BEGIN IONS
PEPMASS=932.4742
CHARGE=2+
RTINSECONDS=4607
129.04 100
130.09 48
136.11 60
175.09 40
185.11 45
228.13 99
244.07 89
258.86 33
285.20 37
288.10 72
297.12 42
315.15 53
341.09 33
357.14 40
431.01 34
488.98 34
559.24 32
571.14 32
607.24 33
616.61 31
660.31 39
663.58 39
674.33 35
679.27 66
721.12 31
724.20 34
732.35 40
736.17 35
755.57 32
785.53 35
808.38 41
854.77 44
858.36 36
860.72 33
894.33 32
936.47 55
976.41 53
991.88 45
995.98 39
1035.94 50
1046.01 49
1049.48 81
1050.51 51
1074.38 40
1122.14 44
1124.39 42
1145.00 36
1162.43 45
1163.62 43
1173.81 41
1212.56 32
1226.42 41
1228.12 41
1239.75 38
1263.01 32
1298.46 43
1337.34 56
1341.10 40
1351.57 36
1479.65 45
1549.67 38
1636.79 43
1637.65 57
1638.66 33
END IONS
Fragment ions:
ion	m/z
immonium Y	136.11
y(1)	175.09
b(2)	228.13
y(2)	288.10
b(3)-H2O	297.12
b(3)	315.15
b(6)-NH3	571.14
y(5)	679.27
y(6)	808.38
y(7)	936.47
y(8)	1049.48
y(8) 13C	1050.51
y(13)	1549.67
y(14)	1636.79
ID: VQSASDNIIQEYVELR (0.99)
Chemical formula: C80H130N22O29
Precursor mass error: -1.9 ppm
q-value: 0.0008
Measured neutral mass: 1862.934 Da

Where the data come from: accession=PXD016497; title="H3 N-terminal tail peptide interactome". Organism of origin: Xenopus laevis. The study asks why the histone variant H3.3, and in particular its serine 31, is required for Xenopus gastrulation. Biotinylated H3.3 N-terminal tail peptides (wild type, S31A, phospho-mimic S31D) were used as baits in pull-downs from interphase or mitotic Xenopus egg extracts to identify proteins attracted or repelled by the S31 change. Experimental condition: material: egg extract; extract: biotinylated H3.3 N-terminal tail peptide pull-down, streptavidin beads. The peptides come from proteins digested with trypsin. These are HCD spectra acquired on Orbitrap Fusion. MS2 resolution: low (0.5 m/z tolerance).